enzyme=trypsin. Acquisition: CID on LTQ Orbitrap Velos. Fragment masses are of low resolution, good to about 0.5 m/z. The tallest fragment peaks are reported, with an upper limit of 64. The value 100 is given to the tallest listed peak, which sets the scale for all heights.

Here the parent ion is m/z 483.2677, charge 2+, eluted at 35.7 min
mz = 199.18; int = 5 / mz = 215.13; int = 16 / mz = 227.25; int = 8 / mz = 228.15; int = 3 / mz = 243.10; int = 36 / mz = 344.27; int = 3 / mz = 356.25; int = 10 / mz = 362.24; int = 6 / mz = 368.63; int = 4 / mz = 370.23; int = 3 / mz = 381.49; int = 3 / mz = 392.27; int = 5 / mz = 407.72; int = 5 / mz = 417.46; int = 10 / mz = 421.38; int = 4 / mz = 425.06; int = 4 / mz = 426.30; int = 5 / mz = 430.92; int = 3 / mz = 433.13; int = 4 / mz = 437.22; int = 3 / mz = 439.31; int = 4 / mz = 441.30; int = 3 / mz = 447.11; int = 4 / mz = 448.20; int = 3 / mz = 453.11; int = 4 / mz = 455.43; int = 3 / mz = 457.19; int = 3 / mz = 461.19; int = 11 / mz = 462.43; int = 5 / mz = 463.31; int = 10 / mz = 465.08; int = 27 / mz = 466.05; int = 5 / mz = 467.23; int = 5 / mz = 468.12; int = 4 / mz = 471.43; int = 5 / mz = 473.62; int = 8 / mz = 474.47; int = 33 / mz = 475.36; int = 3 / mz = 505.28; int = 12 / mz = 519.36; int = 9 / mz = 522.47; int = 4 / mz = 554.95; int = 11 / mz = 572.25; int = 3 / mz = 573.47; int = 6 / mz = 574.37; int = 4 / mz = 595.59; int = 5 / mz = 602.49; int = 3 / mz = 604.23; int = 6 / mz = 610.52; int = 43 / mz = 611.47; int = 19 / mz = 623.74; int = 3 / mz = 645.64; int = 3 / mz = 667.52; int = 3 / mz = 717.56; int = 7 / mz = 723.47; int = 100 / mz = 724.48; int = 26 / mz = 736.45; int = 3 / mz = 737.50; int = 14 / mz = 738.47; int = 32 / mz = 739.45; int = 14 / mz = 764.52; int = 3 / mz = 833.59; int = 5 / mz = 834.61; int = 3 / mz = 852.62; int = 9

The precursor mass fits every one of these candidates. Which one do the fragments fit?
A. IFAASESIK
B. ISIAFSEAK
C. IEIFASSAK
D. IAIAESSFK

Option C: IEIFASSAK.

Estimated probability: 0.95
Peak annotations:
a_2: 215.13
b_2: 243.10
b_3: 356.25
y_4: 392.27
y_5: 463.31
prec-H2O++: 474.47
y_6: 610.52
y_6 13C: 611.47
y_7: 723.47
y_7 13C: 724.48
y_8: 852.62